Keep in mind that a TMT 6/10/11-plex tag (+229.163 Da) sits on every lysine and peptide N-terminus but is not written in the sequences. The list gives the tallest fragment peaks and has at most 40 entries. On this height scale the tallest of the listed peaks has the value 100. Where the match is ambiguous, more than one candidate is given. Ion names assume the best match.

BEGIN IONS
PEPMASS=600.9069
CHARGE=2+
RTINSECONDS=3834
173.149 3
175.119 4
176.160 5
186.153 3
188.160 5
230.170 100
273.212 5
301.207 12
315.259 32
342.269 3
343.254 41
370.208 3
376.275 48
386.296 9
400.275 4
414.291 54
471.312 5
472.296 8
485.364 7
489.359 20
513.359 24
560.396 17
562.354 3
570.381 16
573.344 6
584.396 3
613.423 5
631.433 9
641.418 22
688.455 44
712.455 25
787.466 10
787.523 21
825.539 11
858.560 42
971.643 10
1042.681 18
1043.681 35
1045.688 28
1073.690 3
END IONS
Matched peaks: 376.275 -> y1 +K, 489.359 -> y2 +I, 560.396 -> y3 +A, 631.433 -> y4 +A, 688.455 -> y5 +G, 787.523 -> y6 +V, 858.560 -> y7 +A, 343.254 -> b1 +I, 414.291 -> b2 +A, 513.359 -> b3 +V, 570.381 -> b4 +G, 641.418 -> b5 +A, 712.455 -> b6 +A, 825.539 -> b7 +I, 613.423 -> y4-H2O, 315.259 -> a1, 386.296 -> a2, 485.364 -> a3, 230.170 -> intact tag
First choice: IAVGAAIK
Posterior probability: 99%
Other contenders: -
Mods: only the fixed ones; Chemical formula: C50[13C]8H103N11[15N]2O13; Mass error: -1.2 ppm; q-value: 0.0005; Neutral mass: 1199.799 Da; Order taken from the database: none

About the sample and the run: The biological source of the sample is Drosophila melanogaster. Experimental condition: run type: fraction series; strain: w1118; material: thorax (skeletal muscle), male; mixed conditions: age 1 week and 8 weeks; fraction: 10. The enzyme used for digestion was trypsin. The peptide ions were fragmented by HCD; the mass spectrometer was Orbitrap Fusion.